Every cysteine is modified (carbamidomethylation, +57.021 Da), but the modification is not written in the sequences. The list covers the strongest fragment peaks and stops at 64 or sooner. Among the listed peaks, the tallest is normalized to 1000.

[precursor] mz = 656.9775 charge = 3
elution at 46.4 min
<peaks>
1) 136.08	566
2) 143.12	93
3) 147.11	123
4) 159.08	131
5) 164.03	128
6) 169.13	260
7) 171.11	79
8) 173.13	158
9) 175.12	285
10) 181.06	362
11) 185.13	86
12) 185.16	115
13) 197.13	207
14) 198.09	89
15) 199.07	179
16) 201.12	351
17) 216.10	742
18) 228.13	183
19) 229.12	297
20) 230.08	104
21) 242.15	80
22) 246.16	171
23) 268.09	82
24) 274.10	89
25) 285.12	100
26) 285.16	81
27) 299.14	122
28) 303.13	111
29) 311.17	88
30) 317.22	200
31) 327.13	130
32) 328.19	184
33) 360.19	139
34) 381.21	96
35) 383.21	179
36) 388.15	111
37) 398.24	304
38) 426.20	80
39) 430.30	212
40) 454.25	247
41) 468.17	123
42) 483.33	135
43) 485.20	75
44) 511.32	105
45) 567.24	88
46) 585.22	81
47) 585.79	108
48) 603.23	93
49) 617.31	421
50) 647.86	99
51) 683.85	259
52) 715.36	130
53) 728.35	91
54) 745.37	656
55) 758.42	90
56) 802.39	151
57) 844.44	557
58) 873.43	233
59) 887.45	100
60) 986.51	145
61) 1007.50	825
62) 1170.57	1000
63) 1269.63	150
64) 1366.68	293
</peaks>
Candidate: SQSADNPVYYVQYAHAR, high
Monoisotopic mass: 1967.9126 Da
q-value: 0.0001
Neutral mass: 1967.911 Da
Annotation: y1 at 175.12, y2 at 246.16, y3 at 383.21, y4 at 454.25, y5 at 617.31, y6 at 745.37, y7 at 844.44, y8 at 1007.50, y9 at 1170.57, y9(2+) at 585.79, y10 at 1269.63, y11 at 1366.68, y11(2+) at 683.85, b2 at 216.10, b3 at 303.13, b6 at 603.23, y6-NH3 at 728.35, b2-H2O at 198.09, b2-NH3 at 199.07, b3-H2O at 285.12, b6-H2O at 585.22, internal SA at 159.08, internal PV-CO at 169.13, internal PV at 197.13, internal VQ at 228.13, internal DN at 230.08, internal SAD at 274.10, internal YY-CO at 299.14, internal NPV at 311.17, internal YY at 327.13, internal PVY at 360.19, internal SADN at 388.15, internal VYY at 426.20, immonium Y at 136.08

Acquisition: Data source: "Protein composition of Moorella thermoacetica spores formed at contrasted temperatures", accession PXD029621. Species: Moorella thermoacetica ATCC 39073. Sample conditions: strain: ATCC 39073; material: spores; treatment: sporulation at 55 °C; medium: meat liver agar; extract: total spore protein extract. Protease used: trypsin. Peptides were fragmented with HCD and the spectra were recorded on Exactive Plus.